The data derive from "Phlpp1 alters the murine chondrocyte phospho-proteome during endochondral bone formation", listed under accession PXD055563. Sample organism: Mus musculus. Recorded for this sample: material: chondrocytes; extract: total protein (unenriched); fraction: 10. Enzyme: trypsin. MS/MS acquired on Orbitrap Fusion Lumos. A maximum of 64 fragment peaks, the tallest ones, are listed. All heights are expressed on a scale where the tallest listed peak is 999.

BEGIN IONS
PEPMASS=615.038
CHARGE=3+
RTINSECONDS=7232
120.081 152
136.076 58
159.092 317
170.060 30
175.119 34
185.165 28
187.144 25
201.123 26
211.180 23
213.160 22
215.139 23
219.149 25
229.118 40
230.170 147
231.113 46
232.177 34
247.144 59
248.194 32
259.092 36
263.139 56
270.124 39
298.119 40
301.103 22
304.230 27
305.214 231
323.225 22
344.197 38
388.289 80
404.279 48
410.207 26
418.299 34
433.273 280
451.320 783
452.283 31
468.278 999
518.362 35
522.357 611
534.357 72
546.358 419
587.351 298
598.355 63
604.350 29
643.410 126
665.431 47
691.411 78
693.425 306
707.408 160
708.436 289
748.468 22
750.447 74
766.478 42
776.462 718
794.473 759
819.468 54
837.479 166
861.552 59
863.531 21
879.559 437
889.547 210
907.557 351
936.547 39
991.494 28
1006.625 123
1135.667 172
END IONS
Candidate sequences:
#1 [TMTpro]-QLFTLVEWAK[TMTpro], probability 0.99
Mods: a TMTpro tag on the N-terminus and a TMTpro tag on K10
Formula: C76[13C]14H141N15[15N]4O21
Matched intensity: 70%
Backbone bonds with an ion: 9 of 9
Observed mass: 1842.092 Da
Residues the ladder does not order: none
Assignments: {"120.081": "immonium F", "159.092": "immonium W", "185.165": "internal LV-CO", "187.144": "internal TL-CO", "201.123": "internal VE-CO", "213.160": "internal LV", "215.139": "internal TL", "229.118": "internal VE", "305.214": "intact tag", "433.273": "b1", "451.320": "y1", "518.362": "a2", "522.357": "y2", "546.358": "b2", "665.431": "a3", "691.411": "y3-NH3", "693.425": "b3", "708.436": "y3", "766.478": "a4", "776.462": "b4-H2O", "794.473": "b4", "819.468": "y4-H2O", "837.479": "y4", "879.559": "a5", "889.547": "b5-H2O", "907.557": "b5", "936.547": "y5", "1006.625": "b6", "1135.667": "b7"}